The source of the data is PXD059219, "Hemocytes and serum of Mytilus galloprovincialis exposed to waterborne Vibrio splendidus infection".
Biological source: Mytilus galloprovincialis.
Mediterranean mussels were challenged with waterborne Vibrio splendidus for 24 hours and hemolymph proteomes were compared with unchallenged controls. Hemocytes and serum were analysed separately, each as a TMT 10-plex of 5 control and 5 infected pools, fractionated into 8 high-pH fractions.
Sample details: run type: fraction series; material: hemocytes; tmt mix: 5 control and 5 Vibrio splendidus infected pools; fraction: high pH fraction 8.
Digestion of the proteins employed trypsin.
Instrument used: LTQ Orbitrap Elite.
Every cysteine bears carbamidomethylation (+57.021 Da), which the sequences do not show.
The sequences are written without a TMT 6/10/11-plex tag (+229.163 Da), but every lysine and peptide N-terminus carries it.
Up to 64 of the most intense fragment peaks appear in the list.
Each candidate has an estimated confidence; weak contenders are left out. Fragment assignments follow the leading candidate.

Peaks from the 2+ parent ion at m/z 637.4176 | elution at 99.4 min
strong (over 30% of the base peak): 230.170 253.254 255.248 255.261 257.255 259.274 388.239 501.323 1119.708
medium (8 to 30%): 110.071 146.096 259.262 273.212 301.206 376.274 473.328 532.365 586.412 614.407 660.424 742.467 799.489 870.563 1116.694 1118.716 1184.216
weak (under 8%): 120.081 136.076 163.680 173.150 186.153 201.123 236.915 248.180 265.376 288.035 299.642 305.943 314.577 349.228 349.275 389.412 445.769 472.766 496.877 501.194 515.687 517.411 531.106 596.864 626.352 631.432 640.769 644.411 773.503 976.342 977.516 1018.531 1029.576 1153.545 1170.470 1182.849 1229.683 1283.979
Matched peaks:
m/z 376.274: y1
m/z 532.365: y3
m/z 660.424: y4
m/z 773.503: y5
m/z 301.206: b1
m/z 388.239: b2
m/z 501.323: b3
m/z 614.407: b4
m/z 742.467: b5
m/z 799.489: b6
m/z 273.212: a1
m/z 473.328: a3
m/z 586.412: a4
m/z 230.170: intact tag
Assignment: ASLIQGVK
Probability: 99%
Formula: C52[13C]8H106N12[15N]2O15
Calculated monoisotopic mass: 1272.8171 Da
Matched intensity: 31%
Protein's organism: Mytilus galloprovincialis
Residues the ladder does not order: none